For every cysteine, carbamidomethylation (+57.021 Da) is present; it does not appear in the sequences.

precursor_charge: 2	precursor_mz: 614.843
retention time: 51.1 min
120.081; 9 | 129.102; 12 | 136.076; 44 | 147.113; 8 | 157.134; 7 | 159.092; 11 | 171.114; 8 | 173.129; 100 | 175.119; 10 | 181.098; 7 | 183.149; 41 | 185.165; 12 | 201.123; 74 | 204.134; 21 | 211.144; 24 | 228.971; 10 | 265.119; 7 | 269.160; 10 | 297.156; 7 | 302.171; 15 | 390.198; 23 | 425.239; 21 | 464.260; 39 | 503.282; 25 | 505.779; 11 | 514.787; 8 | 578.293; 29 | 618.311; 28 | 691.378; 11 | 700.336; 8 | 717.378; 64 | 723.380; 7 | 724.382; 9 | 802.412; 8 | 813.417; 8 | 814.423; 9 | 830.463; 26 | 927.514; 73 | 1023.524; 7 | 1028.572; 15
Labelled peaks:
* 147.113 = y1
* 204.134 = y2
* 390.198 = y4
* 503.282 = y5
* 618.311 = y6
* 717.378 = y7
* 830.463 = y8
* 927.514 = y9
* 464.260 = y9^2
* 1028.572 = y10
* 514.787 = y10^2
* 201.123 = b2
* 302.171 = b3
* 129.102 = y1-H2O
* 505.779 = y10-H2O^2
* 173.129 = a2
* 171.114 = int. IG
* 183.149 = int. PI-CO
* 211.144 = int. PI
* 425.239 = int. PIVD
Proposed peptide: SLTPIVDIGEGK
Probability: 0.99
Elemental formula: C54H93N13O19
Calculated monoisotopic mass: 1227.6711 Da
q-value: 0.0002
Observed mass: 1227.671 Da
Residues the ladder does not order: S1-L2, G9-E10

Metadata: Conditions of this sample: organism: Metallosphaera javensis; material: whole cells; treatment: none (host monoculture). Peptides were generated by digestion with trypsin. For these measurements the instrument was Orbitrap Exploris 480 and fragmentation was done by HCD.